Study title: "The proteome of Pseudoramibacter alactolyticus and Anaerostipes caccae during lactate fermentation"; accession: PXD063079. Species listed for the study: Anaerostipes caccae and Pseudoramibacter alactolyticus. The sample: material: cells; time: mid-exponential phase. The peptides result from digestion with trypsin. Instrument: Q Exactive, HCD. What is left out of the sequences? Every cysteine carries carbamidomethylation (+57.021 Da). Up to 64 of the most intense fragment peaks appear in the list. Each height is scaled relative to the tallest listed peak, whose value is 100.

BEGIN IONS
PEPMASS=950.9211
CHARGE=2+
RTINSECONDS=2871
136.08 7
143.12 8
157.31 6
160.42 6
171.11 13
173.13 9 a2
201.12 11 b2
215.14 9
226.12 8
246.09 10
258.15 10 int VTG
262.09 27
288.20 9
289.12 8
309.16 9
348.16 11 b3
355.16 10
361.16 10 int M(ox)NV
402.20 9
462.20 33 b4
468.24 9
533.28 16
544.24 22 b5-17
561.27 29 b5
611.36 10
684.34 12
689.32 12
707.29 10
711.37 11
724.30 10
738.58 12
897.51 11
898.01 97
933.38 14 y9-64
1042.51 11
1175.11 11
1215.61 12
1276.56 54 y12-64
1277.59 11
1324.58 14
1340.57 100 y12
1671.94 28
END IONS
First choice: SLM(ox)NVPFVTGDDEM(ox)DAK
Probability correct: 90%
Mods: oxidation on M3 and oxidation on M14
Elemental formula: C79H125N19O31S2
Protein: Phosphoserine aminotransferase (serC, B0MCE5)
Position in protein: 296-312
Observed mass: 1899.828 Da
Residues whose order the peaks leave open: S1-L2, P6-K17